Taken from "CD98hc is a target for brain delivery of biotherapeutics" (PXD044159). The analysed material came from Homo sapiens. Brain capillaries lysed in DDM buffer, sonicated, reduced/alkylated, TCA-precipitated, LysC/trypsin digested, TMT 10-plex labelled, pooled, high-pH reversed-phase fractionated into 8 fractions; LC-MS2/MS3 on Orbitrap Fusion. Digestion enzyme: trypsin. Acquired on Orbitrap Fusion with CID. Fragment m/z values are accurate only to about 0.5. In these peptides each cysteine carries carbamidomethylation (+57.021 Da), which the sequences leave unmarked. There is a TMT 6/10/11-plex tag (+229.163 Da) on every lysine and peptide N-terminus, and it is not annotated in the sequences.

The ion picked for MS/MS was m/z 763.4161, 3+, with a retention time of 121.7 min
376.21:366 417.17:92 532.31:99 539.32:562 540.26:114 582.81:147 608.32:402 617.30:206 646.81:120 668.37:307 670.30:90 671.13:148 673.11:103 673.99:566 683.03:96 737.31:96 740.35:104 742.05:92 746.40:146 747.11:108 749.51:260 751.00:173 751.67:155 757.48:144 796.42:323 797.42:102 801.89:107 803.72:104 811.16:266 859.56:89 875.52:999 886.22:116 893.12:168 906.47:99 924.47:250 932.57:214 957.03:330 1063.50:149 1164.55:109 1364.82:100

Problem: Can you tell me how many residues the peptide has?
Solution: Its length is 15 residues.

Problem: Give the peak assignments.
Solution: y1 at 376.21; y2 at 539.32; y3 at 668.37; y4 at 796.42; y5 at 924.47; b5²⁺ at 417.17; b6 at 932.57; b7 at 1063.50; b7²⁺ at 532.31; b8 at 1164.55; b8²⁺ at 582.81; b10 at 1364.82; b10²⁺ at 683.03; b11²⁺ at 747.11; b12²⁺ at 811.16; b13²⁺ at 875.52; b14²⁺ at 957.03; y5-H2O at 906.47; b9-H2O²⁺ at 617.30; b10-H2O²⁺ at 673.99; prec-H2O³⁺ at 757.48; y2+i at 540.26; y4+i at 797.42

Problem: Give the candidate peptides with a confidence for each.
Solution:
#1 LAQQYVMTSLQQEYK	almost certain

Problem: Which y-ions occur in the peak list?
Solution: y1, y2, y3, y4 and y5.

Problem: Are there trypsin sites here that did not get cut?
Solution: Count: 0.